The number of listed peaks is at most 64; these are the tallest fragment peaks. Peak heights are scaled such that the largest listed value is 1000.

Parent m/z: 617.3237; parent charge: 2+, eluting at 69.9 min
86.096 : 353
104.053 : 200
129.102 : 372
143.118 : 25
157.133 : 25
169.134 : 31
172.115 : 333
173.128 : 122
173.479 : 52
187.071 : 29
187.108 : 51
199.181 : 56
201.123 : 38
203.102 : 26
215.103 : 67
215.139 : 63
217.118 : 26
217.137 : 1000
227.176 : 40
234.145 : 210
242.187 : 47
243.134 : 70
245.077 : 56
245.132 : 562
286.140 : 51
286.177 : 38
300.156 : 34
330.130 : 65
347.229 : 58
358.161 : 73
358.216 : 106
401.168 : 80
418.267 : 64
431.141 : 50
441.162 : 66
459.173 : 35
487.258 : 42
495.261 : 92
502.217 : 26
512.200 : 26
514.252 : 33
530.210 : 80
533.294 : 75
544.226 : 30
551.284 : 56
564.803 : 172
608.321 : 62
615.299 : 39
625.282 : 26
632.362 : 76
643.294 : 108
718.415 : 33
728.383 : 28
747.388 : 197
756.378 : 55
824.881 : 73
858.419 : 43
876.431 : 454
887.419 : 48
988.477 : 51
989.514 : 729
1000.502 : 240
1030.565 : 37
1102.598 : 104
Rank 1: MLIEDVDALKS
Confidence in the match: near certain, 99%
Modified residues: none
Chemical formula: C53H92N12O19S
Precursor error: +0.5 ppm
Intensity explained: 75%
Bond coverage: 10 of 10
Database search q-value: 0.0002
Protein: RNA-binding protein 27 (RBM27, Q9P2N5)
Residues: 1-11
Organism: Homo sapiens
Observed mass: 1232.633 Da
Residues the ladder does not order: none
Explained peaks: 86.096 Imm-L/I | 104.053 Imm-M | 187.071 int. DA | 187.108 int. DV-CO | 199.181 int. LI-CO | 215.103 int. DV | 215.139 int. IE-CO | 217.118 y2-NH3 | 217.137 a2 | 227.176 int. LI | 234.145 y2 | 242.187 int. LK | 243.134 int. IE | 245.077 int. ED | 245.132 b2 | 286.140 int. VDA | 300.156 int. DAL | 330.130 int. DVD | 347.229 y3 | 358.161 int. IED | 358.216 b3 | 401.168 int. DVDA | 418.267 y4 | 459.173 int. EDVD | 487.258 b4 | 495.261 y9++ | 533.294 y5 | 564.803 b10++ | 608.321 prec-H2O++ | 632.362 y6 | 747.388 y7 | 858.419 y8-H2O | 876.431 y8 | 887.419 b8 | 989.514 y9 | 1000.502 b9 | 1102.598 y10

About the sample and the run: The analysed material came from Homo sapiens. The study characterises the HLA class I immunopeptidome of an Ewing sarcoma cell line expressing HLA-A*02:01 to find presented epitopes of the tumour-associated antigen LOXHD1. Cells were analysed before and after interferon gamma exposure, and the eluted peptides were fractionated into pools before LC-MS. The sample: run type: fraction series; strain: SK-N-MC expressing HLA-A*02:01; material: cells; health: Ewing sarcoma; treatment: interferon gamma; dose: 100 IU/mL; time: 24 h; extract: HLA class I peptides (bb7.2 immunoprecipitation); fraction: 2. Take into account that no protease digestion was applied to these peptides. The instrument in this experiment was Orbitrap Fusion; ions were fragmented by HCD.